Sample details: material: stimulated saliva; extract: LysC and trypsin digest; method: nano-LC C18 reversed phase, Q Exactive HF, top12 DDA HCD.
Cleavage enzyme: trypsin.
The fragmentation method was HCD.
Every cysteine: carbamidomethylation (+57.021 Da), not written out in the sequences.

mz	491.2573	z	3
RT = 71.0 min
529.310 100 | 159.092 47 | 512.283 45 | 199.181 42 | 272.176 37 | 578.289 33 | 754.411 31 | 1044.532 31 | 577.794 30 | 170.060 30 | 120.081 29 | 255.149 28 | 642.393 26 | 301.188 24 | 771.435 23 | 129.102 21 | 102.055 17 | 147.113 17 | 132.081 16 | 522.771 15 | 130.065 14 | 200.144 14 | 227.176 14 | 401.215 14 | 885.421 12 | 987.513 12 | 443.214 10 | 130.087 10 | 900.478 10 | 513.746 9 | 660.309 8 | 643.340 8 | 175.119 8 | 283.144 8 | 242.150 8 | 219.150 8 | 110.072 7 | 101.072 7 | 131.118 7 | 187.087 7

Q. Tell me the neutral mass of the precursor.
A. In daltons, 1470.750, from (m/z − 1.00728) × 3.

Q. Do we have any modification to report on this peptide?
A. Yes, this peptide has deamidation on Q6.

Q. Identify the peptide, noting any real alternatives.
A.
- WLQGSQ[+0.9840]ELPREK: 99%

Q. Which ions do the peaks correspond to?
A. 101.072 imm(Q), 102.055 imm(E), 129.102 y1-H2O+, 130.087 y1-NH3+, 147.113 y1+, 159.092 imm(W), 242.150 LQ internal, 272.176 a2+, 512.283 y4-NH3+, 522.771 y9++, 529.310 y4+, 577.794 y10-H2O++, 578.289 y10-NH3++, 642.393 y5+, 643.340 y11++, 754.411 y6-NH3+, 771.435 y6+, 900.478 y7+, 987.513 y8+, 1044.532 y9+

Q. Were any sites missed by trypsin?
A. 1 skipped, after R10.

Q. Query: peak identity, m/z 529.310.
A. Ion: y4+. m/z: 529.310. Corresponds to the last 4 residues (PREK), charge 1+.

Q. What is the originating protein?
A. Immunoglobulin alpha-2 heavy chain (P0DOX2), residues 366 to 377 (other genes whose proteins hold it: 2).